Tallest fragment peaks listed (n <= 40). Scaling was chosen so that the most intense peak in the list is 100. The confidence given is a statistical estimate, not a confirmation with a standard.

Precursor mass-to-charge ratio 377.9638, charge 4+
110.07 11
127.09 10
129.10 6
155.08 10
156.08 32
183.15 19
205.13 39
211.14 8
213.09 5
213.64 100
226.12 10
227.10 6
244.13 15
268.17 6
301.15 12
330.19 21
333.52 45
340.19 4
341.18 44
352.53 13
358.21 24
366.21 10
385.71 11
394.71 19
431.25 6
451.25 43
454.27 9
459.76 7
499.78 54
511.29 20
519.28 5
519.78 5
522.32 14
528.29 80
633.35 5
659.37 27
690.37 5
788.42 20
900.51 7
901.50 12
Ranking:
1) KDPIGPLEHRPLH (secure, 99%)
Backbone bonds with an ion: 10 of 12
Assigned peaks:
- 528.29: y9 2+
- 499.78: y8 2+
- 333.52: y8 3+
- 341.18: b3
- 451.25: y7 2+
- 156.08: y1
- 659.37: y5
- 330.19: y5 2+
- 788.42: y6
- 511.29: b5
- 394.71: y6 2+
- 183.15: PI-CO internal
- 244.13: b2
- 522.32: y4
- 352.53: y9 3+
- 901.50: y7
- 110.07: H immonium
- 385.71: y6-H2O 2+
- 366.21: y3
- 155.08: GP internal
- 226.12: b2-H2O
- 127.09: GP-CO internal
- 454.27: b4
- 211.14: PI internal
- 268.17: PIG internal
- 227.10: b2-NH3
- 519.78: y9-H2O 2+ isotope
- 633.35: PLEHR internal
- 213.09: DP internal
- 519.28: y9-H2O 2+
- 340.19: PLE internal

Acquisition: Sample details: run type: standard. The peptide ions were fragmented by HCD. The sample consists of synthetic peptides.